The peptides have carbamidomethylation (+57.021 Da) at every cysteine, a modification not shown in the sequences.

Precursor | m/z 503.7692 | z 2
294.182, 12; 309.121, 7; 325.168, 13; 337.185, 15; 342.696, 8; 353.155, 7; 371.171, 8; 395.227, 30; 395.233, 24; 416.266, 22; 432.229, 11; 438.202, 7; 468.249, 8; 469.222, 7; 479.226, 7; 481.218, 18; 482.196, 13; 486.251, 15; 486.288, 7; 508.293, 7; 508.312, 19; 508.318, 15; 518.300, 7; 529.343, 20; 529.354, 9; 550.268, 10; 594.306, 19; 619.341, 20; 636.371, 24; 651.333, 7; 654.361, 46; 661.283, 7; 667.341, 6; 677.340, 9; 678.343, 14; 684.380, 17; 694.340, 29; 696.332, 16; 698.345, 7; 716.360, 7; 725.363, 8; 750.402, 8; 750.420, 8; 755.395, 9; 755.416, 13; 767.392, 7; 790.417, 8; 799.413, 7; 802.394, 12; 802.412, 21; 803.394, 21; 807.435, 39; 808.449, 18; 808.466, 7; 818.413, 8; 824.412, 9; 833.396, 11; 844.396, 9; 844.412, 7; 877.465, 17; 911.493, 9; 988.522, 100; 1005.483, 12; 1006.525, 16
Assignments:
294.182 → y2
395.227 → y3
508.312 → y4
636.371 → y5
750.420 → y6
807.435 → y7
371.171 → b4
619.341 → y5-NH3
790.417 → y7-NH3
353.155 → b4-H2O
481.218 → b5-H2O
482.196 → b5-NH3
594.306 → b6-H2O
696.332 → b7-NH3
1006.525 → prec
Assignment: QAGNQITFK [very high, 99%]
Mods: none
Chemical formula: C44H71N13O14
Calculated mass: 1005.5243 Da
Error: -0.5 ppm
Intensity explained: 28%
Taxon: Chryseobacterium nematophagum
Measured neutral mass: 1005.524 Da

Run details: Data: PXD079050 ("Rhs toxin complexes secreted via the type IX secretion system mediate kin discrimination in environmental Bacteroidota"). The specimen is from Chryseobacterium nematophagum. Sample conditions: material: culture supernatant (secreted proteins); genotype: wild type; time: overnight culture; extract: TCA precipitation. Peptides were generated by digestion with trypsin. Instrument: timsTOF HT.